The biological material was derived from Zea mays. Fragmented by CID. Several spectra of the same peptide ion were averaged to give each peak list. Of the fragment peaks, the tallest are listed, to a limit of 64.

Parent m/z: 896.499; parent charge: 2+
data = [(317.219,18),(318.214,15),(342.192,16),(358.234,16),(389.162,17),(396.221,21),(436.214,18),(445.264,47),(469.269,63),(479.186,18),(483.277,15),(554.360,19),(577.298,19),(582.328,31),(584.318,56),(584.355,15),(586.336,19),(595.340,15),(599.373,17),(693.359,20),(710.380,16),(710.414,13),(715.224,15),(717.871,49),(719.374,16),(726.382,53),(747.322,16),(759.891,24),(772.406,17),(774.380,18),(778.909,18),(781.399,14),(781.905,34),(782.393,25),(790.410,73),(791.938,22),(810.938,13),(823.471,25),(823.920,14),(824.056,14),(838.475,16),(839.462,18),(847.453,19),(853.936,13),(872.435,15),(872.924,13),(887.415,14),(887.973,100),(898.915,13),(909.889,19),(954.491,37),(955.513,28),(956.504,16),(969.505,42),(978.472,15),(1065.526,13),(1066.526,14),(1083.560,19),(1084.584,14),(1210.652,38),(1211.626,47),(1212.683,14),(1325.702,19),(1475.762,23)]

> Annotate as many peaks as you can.
* 317.219 = y3
* 445.264 = y4
* 582.328 = y5
* 710.380 = y6
* 823.471 = y7
* 954.491 = y8
* 726.382 = y12 2+
* 790.410 = y13 2+
* 469.269 = b4
* 710.414 = b6
* 838.475 = b7
* 969.505 = b8
* 1210.652 = b10
* 1475.762 = b12
* 693.359 = y6-NH3
* 1065.526 = y9-NH3
* 717.871 = y12-NH3 2+
* 781.905 = y13-NH3 2+
* 887.973 = p-NH3 2+
* 782.393 = y13-NH3 2+ iso1
* 1066.526 = y9-NH3 iso1

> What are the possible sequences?
- VLQQLQQMLQHQGLK (near certain)

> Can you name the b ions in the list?
b4, b6, b7, b8, b10 and b12.

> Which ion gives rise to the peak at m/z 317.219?
What appears at m/z 317.219 is y3, namely the last 3 residues (GLK), charge 1+.

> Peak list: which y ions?
y3, y4, y5, y6, y7, y8, y12 and y13.